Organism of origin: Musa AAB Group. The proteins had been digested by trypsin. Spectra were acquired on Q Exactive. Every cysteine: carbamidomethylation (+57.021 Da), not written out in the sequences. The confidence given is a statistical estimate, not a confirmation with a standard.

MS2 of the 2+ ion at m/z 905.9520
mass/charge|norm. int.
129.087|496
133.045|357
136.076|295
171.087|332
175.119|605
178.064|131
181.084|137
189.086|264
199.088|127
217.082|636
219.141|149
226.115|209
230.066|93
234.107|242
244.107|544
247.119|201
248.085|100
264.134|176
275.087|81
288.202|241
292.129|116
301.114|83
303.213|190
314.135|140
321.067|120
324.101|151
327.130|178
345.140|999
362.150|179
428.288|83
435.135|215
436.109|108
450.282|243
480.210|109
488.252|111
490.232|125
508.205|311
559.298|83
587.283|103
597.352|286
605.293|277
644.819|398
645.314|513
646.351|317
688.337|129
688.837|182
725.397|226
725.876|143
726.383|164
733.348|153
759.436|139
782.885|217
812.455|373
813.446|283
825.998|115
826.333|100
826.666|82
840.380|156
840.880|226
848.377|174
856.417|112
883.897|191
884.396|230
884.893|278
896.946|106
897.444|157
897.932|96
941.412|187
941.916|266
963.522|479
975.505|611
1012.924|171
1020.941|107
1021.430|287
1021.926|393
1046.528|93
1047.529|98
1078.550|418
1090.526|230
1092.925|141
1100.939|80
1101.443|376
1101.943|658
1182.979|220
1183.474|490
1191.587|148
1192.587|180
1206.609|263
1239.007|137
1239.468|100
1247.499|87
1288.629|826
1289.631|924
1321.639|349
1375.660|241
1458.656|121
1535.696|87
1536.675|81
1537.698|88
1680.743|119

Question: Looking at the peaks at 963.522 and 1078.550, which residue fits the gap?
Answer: The gap amounts to 115.028; the matching residue is aspartate (D) at residue mass 115.027.

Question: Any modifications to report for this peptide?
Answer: Modifications to report: none.

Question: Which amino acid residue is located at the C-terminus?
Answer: It is arginine (R).

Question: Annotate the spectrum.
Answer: 175.119 (y1) | 288.202 (y2) | 587.283 (b5-H2O) | 605.293 (b5) | 646.351 (y6) | 733.348 (b6) | 759.436 (y7) | 782.885 (y14²⁺) | 848.377 (b7) | 856.417 (y15²⁺) | 896.946 (parent-H2O²⁺) | 897.444 (parent-NH3²⁺) | 963.522 (y9) | 1078.550 (y10) | 1206.609 (y11) | 1321.639 (y12)

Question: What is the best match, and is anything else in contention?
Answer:
- VFDKDQDGFISAAELR | 99%